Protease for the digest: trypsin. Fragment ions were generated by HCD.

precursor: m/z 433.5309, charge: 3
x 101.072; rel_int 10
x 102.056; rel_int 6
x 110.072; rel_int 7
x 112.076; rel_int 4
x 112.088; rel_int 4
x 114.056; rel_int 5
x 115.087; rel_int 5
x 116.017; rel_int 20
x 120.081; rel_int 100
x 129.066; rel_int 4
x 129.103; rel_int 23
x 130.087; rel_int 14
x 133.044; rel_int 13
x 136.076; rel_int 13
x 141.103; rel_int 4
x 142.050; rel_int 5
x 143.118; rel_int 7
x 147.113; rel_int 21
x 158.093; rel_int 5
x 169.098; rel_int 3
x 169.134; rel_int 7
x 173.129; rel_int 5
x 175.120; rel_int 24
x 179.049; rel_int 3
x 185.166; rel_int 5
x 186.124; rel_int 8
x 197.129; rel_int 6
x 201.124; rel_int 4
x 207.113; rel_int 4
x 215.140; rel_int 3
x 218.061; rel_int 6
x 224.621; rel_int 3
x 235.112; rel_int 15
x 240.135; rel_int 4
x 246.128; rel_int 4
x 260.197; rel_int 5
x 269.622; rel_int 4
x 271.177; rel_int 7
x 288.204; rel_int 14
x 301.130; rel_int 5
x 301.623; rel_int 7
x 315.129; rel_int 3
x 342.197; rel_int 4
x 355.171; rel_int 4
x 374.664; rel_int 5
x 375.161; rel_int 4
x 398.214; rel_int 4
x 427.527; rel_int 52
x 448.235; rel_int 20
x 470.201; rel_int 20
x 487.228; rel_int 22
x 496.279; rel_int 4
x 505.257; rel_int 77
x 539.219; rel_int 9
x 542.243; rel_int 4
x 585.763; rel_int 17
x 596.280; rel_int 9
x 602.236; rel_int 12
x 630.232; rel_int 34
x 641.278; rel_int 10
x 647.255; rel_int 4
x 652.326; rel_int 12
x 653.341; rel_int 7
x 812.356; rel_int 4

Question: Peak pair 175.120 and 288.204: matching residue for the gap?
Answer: Subtraction gives 113.084, which matches the residue mass of leucine or isoleucine (L/I) (113.084).

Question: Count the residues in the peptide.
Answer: 10 amino acid residues.

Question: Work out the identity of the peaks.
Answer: 175.120 y1, 288.204 y2, 448.235 y3, 224.621 y3++, 505.257 y4, 652.326 y5, 812.356 y6, 542.243 y8++, 585.763 y9++, 487.228 b4, 647.255 b5, 158.093 y1-NH3, 271.177 y2-NH3, 355.171 b3-NH3, 470.201 b4-NH3, 235.112 b4-H2O++, 630.232 b5-NH3, 315.129 b5-H2O++, 101.072 a1, 427.527 precursor-H2O+++, 218.061 internal-GC[+57.0215], 112.088 imm(R-NH3), 120.081 imm(F), 133.044 imm(C(cam))

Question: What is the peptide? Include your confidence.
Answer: QSRDC[+57.0215]FGC[+57.0215]LR (secure)

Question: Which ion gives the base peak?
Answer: You are looking at imm(F) at m/z 120.081, which corresponds to the immonium ion of phenylalanine.

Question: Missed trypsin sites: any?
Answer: The enzyme failed to cut after R3, giving a count of 1.